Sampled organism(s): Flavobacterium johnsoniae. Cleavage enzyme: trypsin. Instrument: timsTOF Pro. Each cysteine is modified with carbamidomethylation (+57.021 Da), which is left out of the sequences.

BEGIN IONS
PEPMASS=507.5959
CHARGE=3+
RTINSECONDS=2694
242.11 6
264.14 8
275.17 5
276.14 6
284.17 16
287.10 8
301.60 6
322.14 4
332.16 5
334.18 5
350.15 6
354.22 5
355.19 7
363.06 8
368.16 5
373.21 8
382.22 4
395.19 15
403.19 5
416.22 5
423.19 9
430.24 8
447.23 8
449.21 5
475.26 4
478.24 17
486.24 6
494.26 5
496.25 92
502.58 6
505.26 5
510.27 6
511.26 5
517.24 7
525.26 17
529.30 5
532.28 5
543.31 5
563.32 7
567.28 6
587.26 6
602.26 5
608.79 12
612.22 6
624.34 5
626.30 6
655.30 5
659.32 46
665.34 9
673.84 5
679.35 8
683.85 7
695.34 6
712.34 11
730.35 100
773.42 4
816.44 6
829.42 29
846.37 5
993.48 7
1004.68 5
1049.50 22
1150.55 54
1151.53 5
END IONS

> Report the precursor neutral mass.
The value is 1519.766 Da, the product of (m/z − 1.00728) and 3.

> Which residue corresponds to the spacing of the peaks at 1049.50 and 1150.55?
Gap of 101.05 observed, consistent with residue mass 101.05 for threonine (T).

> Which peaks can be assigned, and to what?
y2+ +HK (284.17) | y4+ +PD (496.25) | y5+ +Y (659.32) | y6+ +A (730.35) | y7+ +V (829.42) | y9+ +GY (1049.50) | y9++ (525.26) | y10+ +T (1150.55) | y11++ +T (626.30) | b6+ (529.30) | y4-H2O+ (478.24) | y6-H2O+ (712.34) | y12-H2O++ (673.84) | b8-H2O+ (773.42) | int TGY (322.14) | int AYP (332.16) | int YVA (334.18) | int PDH (350.15) | int LTTG (373.21) | int TTGY (423.19)

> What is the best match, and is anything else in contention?
GVLTTGYVAYPDHK
Estimated confidence: 99%

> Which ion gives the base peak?
At m/z 730.35: y6+, corresponding to the last 6 residues (AYPDHK), charge 1+.